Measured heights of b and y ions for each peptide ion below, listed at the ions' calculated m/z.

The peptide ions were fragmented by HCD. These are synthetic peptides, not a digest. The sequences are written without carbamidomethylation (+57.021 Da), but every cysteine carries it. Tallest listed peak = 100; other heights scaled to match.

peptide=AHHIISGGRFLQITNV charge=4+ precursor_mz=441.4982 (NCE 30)
118.086 (int. 16) [y1]
209.103 (int. 28) [b2]
230.127 (int. 2) [b4(2+)]
232.129 (int. 5) [y2]
286.669 (int. 15) [b5(2+)]
330.185 (int. 6) [b6(2+)]
346.162 (int. 37) [b3]
359.530 (int. 2) [b10(3+)]
397.224 (int. 9) [b11(3+)]
439.911 (int. 29) [b12(3+)]
459.246 (int. 37) [b4]
465.257 (int. 3) [b9(2+)]
511.288 (int. 5) [b14(3+)]
538.791 (int. 12) [b10(2+)]
572.330 (int. 8) [b5]
595.333 (int. 45) [b11(2+)]
596.328 (int. 9) [y11(2+)]
659.362 (int. 100) [b6]
715.904 (int. 7) [b13(2+)]
1076.575 (int. 2) [b10]
1189.659 (int. 2) [b11]

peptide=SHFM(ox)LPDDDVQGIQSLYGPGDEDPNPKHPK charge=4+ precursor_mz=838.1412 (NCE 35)
147.113 (int. 15) [y1]
225.098 (int. 31) [b2]
244.166 (int. 96) [y2]
372.167 (int. 28) [b3]
381.224 (int. 38) [y3]
409.238 (int. 14) [y7(2+)]
519.202 (int. 44) [b4]
537.714 (int. 17) [b9(2+)]
606.372 (int. 40) [y5]
632.286 (int. 94) [b5]
651.277 (int. 7) [b11(2+)]
665.823 (int. 58) [y12(2+)]
679.788 (int. 25) [b12(2+)]
694.334 (int. 63) [y13(2+)]
736.330 (int. 5) [b13(2+)]
775.865 (int. 46) [y14(2+)]
800.359 (int. 11) [b14(2+)]
817.468 (int. 100) [y7]
832.407 (int. 10) [y15(2+)]
844.366 (int. 9) [b7]
875.923 (int. 14) [y16(2+)]
939.953 (int. 5) [y17(2+)]
959.393 (int. 6) [b8]
1061.537 (int. 12) [y9]
1074.420 (int. 53) [b9]
1173.488 (int. 23) [b10]
1176.564 (int. 7) [y10]
1233.586 (int. 5) [y11]
1301.547 (int. 8) [b11]
1330.639 (int. 22) [y12]
1358.568 (int. 16) [b12]
1387.660 (int. 22) [y13]
1471.652 (int. 8) [b13]
1550.723 (int. 8) [y14]

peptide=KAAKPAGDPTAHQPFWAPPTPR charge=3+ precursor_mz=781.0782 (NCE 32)
175.119 (int. 12) [y1]
200.139 (int. 15) [b2]
271.176 (int. 10) [b3]
399.271 (int. 16) [b4]
567.325 (int. 33) [y5]
573.307 (int. 9) [b12(2+)]
637.336 (int. 11) [b13(2+)]
638.362 (int. 15) [y6]
739.410 (int. 17) [b8]
801.912 (int. 13) [y14(2+)]
824.441 (int. 10) [y7]
971.510 (int. 6) [y8]
971.982 (int. 27) [y18(2+)]
1008.547 (int. 17) [b11]
1068.562 (int. 100) [y9]
1145.606 (int. 4) [b12]
1196.621 (int. 15) [y10]
1273.665 (int. 7) [b13]

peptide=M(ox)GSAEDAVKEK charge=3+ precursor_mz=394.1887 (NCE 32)
147.113 (int. 65) [y1]
205.064 (int. 17) [b2]
252.163 (int. 17) [y4(2+)]
276.155 (int. 57) [y2]
287.682 (int. 38) [y5(2+)]
292.096 (int. 5) [b3]
345.195 (int. 18) [y6(2+)]
404.250 (int. 100) [y3]
409.716 (int. 13) [y7(2+)]
445.235 (int. 15) [y8(2+)]
488.751 (int. 9) [y9(2+)]
503.319 (int. 61) [y4]
517.262 (int. 6) [y10(2+)]
574.356 (int. 33) [y5]
607.203 (int. 7) [b6]
689.383 (int. 46) [y6]
818.425 (int. 21) [y7]
889.463 (int. 9) [y8]

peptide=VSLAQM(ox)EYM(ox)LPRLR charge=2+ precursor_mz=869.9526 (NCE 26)
175.119 (int. 100) [y1]
288.203 (int. 30) [y2]
371.229 (int. 23) [b4]
482.773 (int. 15) [y7(2+)]
541.357 (int. 31) [y4]
547.295 (int. 11) [y8(2+)]
654.441 (int. 21) [y5]
684.842 (int. 14) [y10(2+)]
720.360 (int. 22) [y11(2+)]
775.365 (int. 38) [b7]
776.902 (int. 22) [y12(2+)]
801.476 (int. 11) [y6]
820.418 (int. 16) [y13(2+)]
964.540 (int. 32) [y7]
1564.786 (int. 15) [b13]

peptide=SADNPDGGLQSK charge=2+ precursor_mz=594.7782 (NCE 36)
147.113 (int. 8) [y1]
159.076 (int. 42) [b2]
234.145 (int. 25) [y2]
274.103 (int. 31) [b3]
362.203 (int. 18) [y3]
388.146 (int. 7) [b4]
401.209 (int. 36) [y8(2+)]
475.287 (int. 8) [y4]
532.309 (int. 9) [y5]
551.262 (int. 1) [y11(2+)]
589.330 (int. 51) [y6]
704.357 (int. 33) [y7]
801.410 (int. 100) [y8]
827.353 (int. 1) [b9]
915.453 (int. 8) [y9]
1030.480 (int. 8) [y10]